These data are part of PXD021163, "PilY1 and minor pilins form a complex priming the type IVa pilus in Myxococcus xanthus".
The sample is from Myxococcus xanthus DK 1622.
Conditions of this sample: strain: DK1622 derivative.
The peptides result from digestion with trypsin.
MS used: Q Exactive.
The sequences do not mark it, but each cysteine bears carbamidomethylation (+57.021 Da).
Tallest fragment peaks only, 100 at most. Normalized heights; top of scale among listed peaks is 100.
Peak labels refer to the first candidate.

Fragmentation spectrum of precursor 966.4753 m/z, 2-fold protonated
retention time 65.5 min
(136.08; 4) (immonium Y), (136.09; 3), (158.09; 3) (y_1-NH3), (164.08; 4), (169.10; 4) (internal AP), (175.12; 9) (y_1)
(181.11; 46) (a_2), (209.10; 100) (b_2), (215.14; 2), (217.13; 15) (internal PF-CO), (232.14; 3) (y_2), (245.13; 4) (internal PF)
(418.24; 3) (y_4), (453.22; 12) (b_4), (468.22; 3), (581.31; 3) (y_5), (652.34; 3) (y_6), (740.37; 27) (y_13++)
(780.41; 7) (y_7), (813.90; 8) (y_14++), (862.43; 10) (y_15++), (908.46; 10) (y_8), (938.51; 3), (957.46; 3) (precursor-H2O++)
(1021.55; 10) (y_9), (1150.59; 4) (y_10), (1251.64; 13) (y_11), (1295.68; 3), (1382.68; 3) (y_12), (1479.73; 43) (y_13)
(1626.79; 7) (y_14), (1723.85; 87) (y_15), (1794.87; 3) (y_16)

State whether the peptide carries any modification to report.
No modifications to list.

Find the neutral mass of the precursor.
1930.936 Da, which is the difference m/z − 1.00728 multiplied by 2.

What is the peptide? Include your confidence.
HAPFPMTEIQQAYSVGR - 0.99

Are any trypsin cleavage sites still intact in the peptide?
There are none.

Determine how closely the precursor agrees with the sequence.
Taking 966.4753 as the calculated m/z, the error equals 0.0 ppm.

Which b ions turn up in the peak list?
b2 and b4.